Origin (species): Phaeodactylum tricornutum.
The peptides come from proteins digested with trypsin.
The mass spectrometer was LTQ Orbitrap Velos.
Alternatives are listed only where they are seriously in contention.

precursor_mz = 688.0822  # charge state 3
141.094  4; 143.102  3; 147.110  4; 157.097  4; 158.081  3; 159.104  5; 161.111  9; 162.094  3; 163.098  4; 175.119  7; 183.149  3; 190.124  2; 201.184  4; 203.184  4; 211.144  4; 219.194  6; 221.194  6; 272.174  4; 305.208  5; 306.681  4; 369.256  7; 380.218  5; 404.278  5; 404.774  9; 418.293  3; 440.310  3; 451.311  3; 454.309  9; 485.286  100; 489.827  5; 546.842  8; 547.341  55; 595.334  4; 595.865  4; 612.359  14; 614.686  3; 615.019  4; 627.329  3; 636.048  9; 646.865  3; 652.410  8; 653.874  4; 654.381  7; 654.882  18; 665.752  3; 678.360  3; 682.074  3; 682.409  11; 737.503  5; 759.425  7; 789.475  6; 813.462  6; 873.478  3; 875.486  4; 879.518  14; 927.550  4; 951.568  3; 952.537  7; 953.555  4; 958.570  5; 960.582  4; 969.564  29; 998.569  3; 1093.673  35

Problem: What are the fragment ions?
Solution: {"175.119": "y1 +R", "272.174": "y2 +P", "612.359": "y5 +PSR", "306.681": "y5^2", "759.425": "y6 +F", "380.218": "y6^2", "969.564": "y8 +PL", "485.286": "y8^2", "737.503": "b1 +[+304.2054]-K[+304.2054]", "369.256": "b1^2", "404.774": "b2^2 +A", "454.309": "b3^2 +V", "489.827": "b4^2 +A", "1093.673": "b5 +D", "547.341": "b5^2", "595.865": "b6^2 +P", "652.410": "b7^2 +L", "595.334": "y5-NH3", "951.568": "y8-H2O", "952.537": "y8-NH3", "682.074": "precursor-H2O^3", "682.409": "precursor-NH3^3", "183.149": "int. PL-CO", "211.144": "int. PL"}

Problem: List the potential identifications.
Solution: [+304.2054]-K[+304.2054]AVADPLFPSRPR [confident]

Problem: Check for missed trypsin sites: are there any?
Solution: Yes, 1; the enzyme did not cut after K1.

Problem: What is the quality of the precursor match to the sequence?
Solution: The mass error is -2.9 ppm, as the calculated m/z is 688.0842.

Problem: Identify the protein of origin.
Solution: 60S ribosomal protein L7a (PHATRDRAFT_23079, B7GA10), residues 16 to 28.

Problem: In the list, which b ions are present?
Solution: b1, b2, b3, b4, b5, b6 and b7.